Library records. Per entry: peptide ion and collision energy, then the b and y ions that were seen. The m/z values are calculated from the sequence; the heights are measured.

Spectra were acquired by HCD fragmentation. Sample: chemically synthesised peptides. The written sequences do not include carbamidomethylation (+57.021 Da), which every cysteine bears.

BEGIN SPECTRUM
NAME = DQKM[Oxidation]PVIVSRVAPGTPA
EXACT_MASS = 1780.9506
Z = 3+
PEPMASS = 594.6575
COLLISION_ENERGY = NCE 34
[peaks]
187.1077 (1.00)(y2) 244.0928 (0.11)(b2) 288.1554 (0.02)(y3) 372.1878 (0.11)(b3) 442.2296 (0.02)(y5) 519.2231 (0.09)(b4) 585.8186 (0.02)(b10(2+)) 635.3528 (0.01)(b11(2+)) 670.8714 (0.04)(b12(2+)) 715.3444 (0.02)(b6)
747.9085 (0.02)(b14(2+)) 768.4363 (0.02)(y8) 798.4323 (0.04)(b15(2+)) 828.4284 (0.01)(b7) 954.5367 (0.01)(y10)
END SPECTRUM

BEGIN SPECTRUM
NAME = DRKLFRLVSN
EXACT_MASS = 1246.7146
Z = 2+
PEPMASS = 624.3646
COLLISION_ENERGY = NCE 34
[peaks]
133.0608 (0.16)(y1) 220.0928 (0.13)(y2) 272.1353 (0.11)(b2) 319.1612 (0.01)(y3) 400.2303 (0.13)(b3) 408.7456 (0.11)(b6(2+)) 465.2876 (0.03)(b7(2+)) 488.8005 (0.02)(y8(2+)) 513.3143 (0.02)(b4) 514.8218 (0.06)(b8(2+))
558.3378 (0.63)(b9(2+)) 566.8511 (1.00)(y9(2+)) 588.3464 (0.02)(y5) 660.3828 (0.01)(b5) 735.4148 (0.06)(y6) 848.4988 (0.06)(y7) 976.5938 (0.10)(y8)
END SPECTRUM

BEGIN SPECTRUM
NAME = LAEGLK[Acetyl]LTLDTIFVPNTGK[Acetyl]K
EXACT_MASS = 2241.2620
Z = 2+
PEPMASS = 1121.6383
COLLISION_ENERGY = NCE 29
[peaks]
185.1284 (0.03)(b2) 317.2183 (0.02)(y2) 371.1925 (0.05)(b4) 374.2398 (0.05)(y3) 475.2875 (0.05)(y4) 484.2766 (0.05)(b5) 589.3304 (0.02)(y5) 654.3821 (0.11)(b6) 686.3832 (1.00)(y6) 767.4662 (0.07)(b7)
785.4516 (0.14)(y7) 868.5139 (0.04)(b8) 932.5200 (0.15)(y8) 981.5979 (0.02)(b9) 1045.6040 (0.06)(y9) 1096.6249 (0.02)(b10) 1146.6517 (0.07)(y10) 1197.6725 (0.01)(b11) 1261.6787 (0.10)(y11) 1374.7627 (0.06)(y12)
1457.8250 (0.02)(b13) 1475.8104 (0.12)(y13) 1588.8945 (0.07)(y14) 1759.0000 (0.03)(y15)
END SPECTRUM

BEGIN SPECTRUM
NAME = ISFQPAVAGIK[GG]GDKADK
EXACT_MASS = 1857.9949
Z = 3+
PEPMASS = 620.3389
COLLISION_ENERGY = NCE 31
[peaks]
147.1128 (0.04)(y1) 201.1234 (0.12)(b2) 262.1397 (0.03)(y2) 333.1768 (0.03)(y3) 348.1918 (0.01)(b3) 438.2327 (0.02)(y7(2+)) 461.2718 (0.04)(y4) 476.2504 (0.03)(b4) 523.2855 (0.03)(y9(2+)) 558.8040 (0.06)(y10(2+))
576.2988 (0.01)(y5) 608.3382 (0.08)(y11(2+)) 633.3203 (0.08)(y6) 643.8568 (0.05)(y12(2+)) 692.3832 (1.00)(y13(2+)) 743.4086 (0.01)(b7) 756.4125 (0.04)(y14(2+)) 829.9467 (0.07)(y15(2+)) 873.4626 (0.15)(y16(2+)) 875.4581 (0.08)(y7)
988.5422 (0.03)(y8) 1045.5636 (0.12)(y9) 1116.6007 (0.13)(y10) 1215.6692 (0.03)(y11) 1286.7063 (0.02)(y12) 1383.7590 (0.07)(y13)
END SPECTRUM

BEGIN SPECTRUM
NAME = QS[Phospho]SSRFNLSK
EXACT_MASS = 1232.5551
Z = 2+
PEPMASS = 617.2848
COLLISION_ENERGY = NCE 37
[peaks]
147.1128 (0.79)(y1) 234.1448 (1.00)(y2) 347.2289 (0.21)(y3) 461.2718 (0.10)(y4) 469.7563 (0.07)(y8(2+)) 608.3402 (0.07)(y5) 851.4734 (0.08)(y7) 938.5054 (0.16)(y8)
END SPECTRUM

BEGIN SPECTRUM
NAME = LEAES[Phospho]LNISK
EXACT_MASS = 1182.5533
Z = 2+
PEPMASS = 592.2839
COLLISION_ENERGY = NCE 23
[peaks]
147.1128 (0.04)(y1) 234.1448 (0.18)(y2) 243.1339 (0.72)(b2) 314.1711 (0.12)(b3) 347.2289 (0.07)(y3) 443.2137 (0.05)(b4) 461.2718 (0.10)(y4) 471.2206 (0.14)(y8(2+)) 535.7419 (0.09)(y9(2+)) 741.3542 (0.14)(y6)
837.3390 (0.04)(b7) 870.3969 (0.13)(y7) 941.4340 (1.00)(y8) 1070.4766 (0.10)(y9)
END SPECTRUM

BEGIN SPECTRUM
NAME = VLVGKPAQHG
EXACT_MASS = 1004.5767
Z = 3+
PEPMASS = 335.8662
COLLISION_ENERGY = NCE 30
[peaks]
213.0982 (0.44)(y2) 213.1598 (0.14)(b2) 255.1270 (0.08)(y5(2+)) 319.1745 (0.06)(y6(2+)) 341.1568 (0.07)(y3) 347.6852 (0.08)(y7(2+)) 397.2194 (0.10)(y8(2+)) 412.1939 (0.09)(y4) 509.2467 (1.00)(y5) 637.3416 (0.05)(y6)
694.3631 (0.29)(y7)
END SPECTRUM

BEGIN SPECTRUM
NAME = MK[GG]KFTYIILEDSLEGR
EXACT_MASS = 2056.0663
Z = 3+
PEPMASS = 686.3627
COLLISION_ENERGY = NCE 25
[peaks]
175.1190 (0.04)(y1) 232.1404 (0.10)(y2) 361.1830 (0.10)(y3) 374.1856 (0.04)(b2) 403.1880 (0.01)(y7(2+)) 457.2336 (0.10)(b6(2+)) 459.7300 (0.14)(y8(2+)) 474.2671 (0.10)(y4) 502.2806 (0.03)(b3) 513.7757 (0.46)(b7(2+))
516.2720 (0.06)(y9(2+)) 561.2991 (0.26)(y5) 570.3177 (0.64)(b8(2+)) 572.8140 (0.02)(y10(2+)) 626.8597 (0.28)(b9(2+)) 649.3490 (0.02)(b4) 654.3457 (0.04)(y11(2+)) 676.3260 (0.60)(y6) 691.3810 (0.12)(b10(2+)) 748.8945 (0.10)(b11(2+))
792.4105 (0.05)(b12(2+)) 805.3687 (1.00)(y7) 848.9526 (0.03)(b13(2+)) 913.4600 (0.19)(b6) 918.4527 (0.83)(y8) 1026.5441 (0.38)(b7) 1031.5367 (0.34)(y9) 1139.6282 (0.24)(b8) 1144.6208 (0.06)(y10) 1252.7123 (0.03)(b9)
END SPECTRUM

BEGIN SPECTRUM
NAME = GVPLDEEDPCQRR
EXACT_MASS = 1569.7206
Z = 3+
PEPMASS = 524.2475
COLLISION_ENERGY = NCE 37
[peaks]
157.0972 (0.04)(b2) 175.1190 (0.07)(y1) 358.6847 (1.00)(y5(2+)) 416.1982 (0.03)(y6(2+)) 480.7194 (0.05)(y7(2+)) 545.2407 (0.16)(y8(2+)) 602.7542 (0.25)(y9(2+)) 659.2962 (0.25)(y10(2+)) 707.8226 (0.16)(y11(2+)) 716.3621 (0.07)(y5)
END SPECTRUM

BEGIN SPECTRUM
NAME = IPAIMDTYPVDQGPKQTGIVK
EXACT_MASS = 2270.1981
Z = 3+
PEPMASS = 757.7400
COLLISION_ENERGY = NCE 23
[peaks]
147.1128 (0.05)(y1) 211.1441 (0.05)(b2) 282.1812 (0.13)(b3) 323.2001 (0.29)(y6(2+)) 387.2476 (0.08)(y7(2+)) 395.2653 (0.05)(b4) 435.7740 (0.05)(y8(2+)) 464.2847 (0.03)(y9(2+)) 528.3140 (0.08)(y10(2+)) 585.8275 (0.05)(y11(2+))
645.3930 (1.00)(y6) 683.8881 (0.11)(y13(2+)) 765.4197 (0.05)(y14(2+)) 773.4880 (0.11)(y7) 813.9135 (0.08)(b15(2+)) 815.9436 (0.08)(y15(2+)) 870.5407 (0.13)(y8) 873.4570 (0.11)(y16(2+)) 927.5622 (0.05)(y9) 938.9773 (0.18)(y17(2+))
995.5193 (0.08)(y18(2+)) 1002.4965 (0.05)(b9) 1031.0378 (0.11)(y19(2+)) 1063.0536 (0.05)(b20(2+)) 1079.5643 (0.03)(y20(2+)) 1101.5649 (0.05)(b10) 1216.5918 (0.08)(b11) 1401.6719 (0.03)(b13) 1498.7246 (0.08)(b14) 1626.8196 (0.05)(b15)
END SPECTRUM

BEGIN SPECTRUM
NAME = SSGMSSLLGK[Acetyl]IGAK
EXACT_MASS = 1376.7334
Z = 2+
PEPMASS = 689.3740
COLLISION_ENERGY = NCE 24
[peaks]
147.1128 (0.06)(y1) 175.0713 (0.05)(b2) 218.1499 (0.06)(y2) 232.0928 (0.21)(b3) 275.1714 (0.31)(y3) 363.1333 (0.15)(b4) 388.2554 (0.18)(y4) 450.1653 (0.10)(b5) 508.3109 (0.03)(y10(2+)) 537.1973 (0.04)(b6)
558.3610 (0.10)(y5) 573.8312 (0.04)(y11(2+)) 602.3419 (0.09)(y12(2+)) 615.3824 (1.00)(y6) 645.8579 (0.04)(y13(2+)) 650.2814 (0.12)(b7) 728.4665 (0.71)(y7) 763.3655 (0.15)(b8) 841.5505 (0.27)(y8) 928.5826 (0.43)(y9)
990.4924 (0.06)(b10) 1015.6146 (0.72)(y10) 1103.5765 (0.09)(b11) 1146.6552 (0.05)(y11) 1160.5980 (0.03)(b12) 1203.6765 (0.10)(y12) 1231.6351 (0.03)(b13)
END SPECTRUM

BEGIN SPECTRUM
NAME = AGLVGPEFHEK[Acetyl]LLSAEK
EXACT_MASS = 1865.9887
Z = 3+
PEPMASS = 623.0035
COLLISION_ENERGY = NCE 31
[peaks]
129.0659 (0.02)(b2) 147.1128 (0.08)(y1) 242.1499 (0.45)(b3) 276.1554 (0.07)(y2) 341.2183 (0.05)(b4) 347.1925 (0.06)(y3) 434.2245 (0.14)(y4) 547.3086 (0.06)(y5) 548.8035 (0.08)(y9(2+)) 622.3377 (0.12)(y10(2+))
660.3926 (0.05)(y6) 686.8590 (0.03)(y11(2+)) 735.3854 (0.31)(y12(2+)) 763.8961 (1.00)(y13(2+)) 813.4303 (0.36)(y14(2+)) 830.4982 (0.07)(y7) 898.4831 (0.02)(y16(2+)) 959.5408 (0.11)(y8) 1096.5997 (0.13)(y9) 1243.6681 (0.06)(y10)
END SPECTRUM

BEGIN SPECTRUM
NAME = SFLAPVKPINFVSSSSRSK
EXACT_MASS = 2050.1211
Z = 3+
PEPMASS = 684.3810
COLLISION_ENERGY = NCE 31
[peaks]
147.1128 (0.40)(y1) 235.1077 (0.77)(b2) 326.1747 (0.04)(y6(2+)) 348.1918 (0.66)(b3) 369.6907 (0.06)(y7(2+)) 419.2289 (0.19)(b4) 477.2780 (0.04)(y4) 564.3100 (0.13)(y5) 651.3420 (0.26)(y6) 654.8489 (0.17)(y12(2+))
718.8964 (0.28)(y13(2+)) 738.3741 (0.79)(y7) 768.4307 (0.06)(y14(2+)) 816.9570 (1.00)(y15(2+)) 837.4424 (0.21)(y8) 852.4756 (0.40)(y16(2+)) 909.0176 (0.11)(y17(2+)) 909.4991 (0.17)(b17(2+)) 953.0151 (0.09)(b18(2+)) 984.5109 (0.06)(y9)
1067.6248 (0.13)(b10) 1098.5538 (0.04)(y10) 1214.6932 (0.04)(b11) 1308.6907 (0.40)(y12)
END SPECTRUM